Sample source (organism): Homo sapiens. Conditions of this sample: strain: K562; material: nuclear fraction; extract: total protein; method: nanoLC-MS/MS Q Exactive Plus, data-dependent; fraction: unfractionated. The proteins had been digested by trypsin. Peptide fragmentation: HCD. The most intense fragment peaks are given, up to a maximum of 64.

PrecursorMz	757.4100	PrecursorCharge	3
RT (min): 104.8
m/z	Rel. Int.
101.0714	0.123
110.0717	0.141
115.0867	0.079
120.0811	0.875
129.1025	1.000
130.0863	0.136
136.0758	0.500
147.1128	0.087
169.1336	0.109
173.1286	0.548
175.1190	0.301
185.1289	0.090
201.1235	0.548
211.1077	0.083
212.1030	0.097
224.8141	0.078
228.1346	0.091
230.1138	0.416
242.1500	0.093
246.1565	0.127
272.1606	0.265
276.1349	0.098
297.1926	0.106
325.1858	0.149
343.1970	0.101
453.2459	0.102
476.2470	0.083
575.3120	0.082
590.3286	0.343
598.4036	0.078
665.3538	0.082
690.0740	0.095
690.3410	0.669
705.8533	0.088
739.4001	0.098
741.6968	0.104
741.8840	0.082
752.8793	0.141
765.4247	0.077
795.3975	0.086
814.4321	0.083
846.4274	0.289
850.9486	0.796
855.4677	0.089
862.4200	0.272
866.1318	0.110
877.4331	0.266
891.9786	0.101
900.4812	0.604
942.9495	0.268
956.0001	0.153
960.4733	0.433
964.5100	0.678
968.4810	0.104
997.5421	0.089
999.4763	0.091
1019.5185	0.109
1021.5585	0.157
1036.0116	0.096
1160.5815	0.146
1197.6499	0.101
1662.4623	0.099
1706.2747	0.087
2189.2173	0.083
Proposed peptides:
* AGTLQVGDRVLSINGVDVTEAR (prob. 99%)
Formula: C95H164N30O34
Calculated mass: 2269.2026 Da
Precursor mass error: +2.4 ppm
Matched intensity: 55%
Cleavages seen: 14 of 21
Protein match: Protein scribble homolog (SCRIB, Q14160)
Protein positions: 906-927
Protein's organism: Homo sapiens
Interpreted peaks: 175.12 -> y1 | 246.16 -> y2 | 476.25 -> y4 | 575.31 -> y5 | 690.34 -> y6 | 846.43 -> y8 | 960.47 -> y9 | 1160.58 -> y11 | 850.95 -> y16(2+) | 900.48 -> y17(2+) | 964.51 -> y18(2+) | 230.11 -> b3 | 343.20 -> b4 | 997.54 -> b10 | 1197.65 -> b12 | 891.98 -> y17-17(2+) | 956.00 -> y18-17(2+) | 212.10 -> b3-18 | 325.19 -> b4-18 | 453.25 -> b5-18 | 590.33 -> b12-18(2+) | 101.07 -> a2 | 173.13 -> internal-LS-28 | 201.12 -> internal-LS | 228.13 -> internal-QV | 242.15 -> internal-LQ | 272.16 -> internal-GTL